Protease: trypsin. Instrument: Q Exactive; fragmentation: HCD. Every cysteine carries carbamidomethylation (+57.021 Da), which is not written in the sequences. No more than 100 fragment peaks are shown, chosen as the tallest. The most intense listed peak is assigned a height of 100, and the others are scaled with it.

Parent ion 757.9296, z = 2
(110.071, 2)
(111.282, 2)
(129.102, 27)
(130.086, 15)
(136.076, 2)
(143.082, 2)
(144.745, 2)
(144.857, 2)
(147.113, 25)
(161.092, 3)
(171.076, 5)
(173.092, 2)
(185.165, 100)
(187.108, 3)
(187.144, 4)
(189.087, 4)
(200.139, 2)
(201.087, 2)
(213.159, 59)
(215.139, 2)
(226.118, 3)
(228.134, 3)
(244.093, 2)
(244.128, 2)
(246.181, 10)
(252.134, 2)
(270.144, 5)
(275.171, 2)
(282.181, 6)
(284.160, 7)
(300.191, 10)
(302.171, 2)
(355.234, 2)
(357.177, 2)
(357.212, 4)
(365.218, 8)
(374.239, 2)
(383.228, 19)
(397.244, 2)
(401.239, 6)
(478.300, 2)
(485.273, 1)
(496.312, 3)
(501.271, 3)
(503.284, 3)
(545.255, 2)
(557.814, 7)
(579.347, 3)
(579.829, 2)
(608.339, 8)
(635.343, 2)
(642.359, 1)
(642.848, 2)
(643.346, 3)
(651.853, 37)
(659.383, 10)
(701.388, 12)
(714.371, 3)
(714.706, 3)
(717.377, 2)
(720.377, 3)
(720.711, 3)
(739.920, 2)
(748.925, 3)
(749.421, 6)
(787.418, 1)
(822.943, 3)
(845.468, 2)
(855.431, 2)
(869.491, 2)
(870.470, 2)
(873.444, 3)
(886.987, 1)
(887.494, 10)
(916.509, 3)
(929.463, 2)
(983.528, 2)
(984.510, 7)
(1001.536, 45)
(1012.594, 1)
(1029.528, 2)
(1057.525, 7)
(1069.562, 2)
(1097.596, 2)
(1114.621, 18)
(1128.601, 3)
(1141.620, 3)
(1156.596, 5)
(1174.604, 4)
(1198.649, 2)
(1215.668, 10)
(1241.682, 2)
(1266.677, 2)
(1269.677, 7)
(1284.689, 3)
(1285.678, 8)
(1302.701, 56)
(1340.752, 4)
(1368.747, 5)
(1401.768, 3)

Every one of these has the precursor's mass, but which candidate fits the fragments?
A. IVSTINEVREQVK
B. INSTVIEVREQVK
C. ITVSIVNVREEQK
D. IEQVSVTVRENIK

Final answer: A, IVSTINEVREQVK.

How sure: 99%
Fragment matches: y1 at 147.113, y2 at 246.181, y3 at 374.239, y4 at 503.284, y5 at 659.383, y7 at 887.494, y8 at 1001.536, y8^2 at 501.271, y9 at 1114.621, y9^2 at 557.814, y10 at 1215.668, y10^2 at 608.339, y11 at 1302.701, y11^2 at 651.853, y12 at 1401.768, y12^2 at 701.388, b2 at 213.159, b3 at 300.191, b4 at 401.239, b10 at 1141.620, b11 at 1269.677, b11^2 at 635.343, b12 at 1368.747, y1-H2O at 129.102, y1-NH3 at 130.086, y3-NH3 at 357.212, y4-H2O at 485.273, y5-NH3 at 642.359, y7-H2O at 869.491, y7-NH3 at 870.470, y8-H2O at 983.528, y8-NH3 at 984.510, y9-NH3 at 1097.596, y10-NH3 at 1198.649, y11-H2O at 1284.689, y11-NH3 at 1285.678, y11-H2O^2 at 642.848, y11-NH3^2 at 643.346, b3-H2O at 282.181, b4-H2O at 383.228, b5-H2O at 496.312, a2 at 185.165, a11 at 1241.682, a12 at 1340.752, prec-H2O^2 at 748.925, prec-NH3^2 at 749.421, internal-ST-CO at 161.092, internal-ST-H2O at 171.076, internal-VS at 187.108, internal-TI-CO at 187.144, internal-ST at 189.087, internal-IN-CO at 200.139, internal-TI at 215.139, internal-IN at 228.134, internal-NE at 244.093, internal-STI-H2O at 284.160, internal-STI at 302.171, internal-INE at 357.177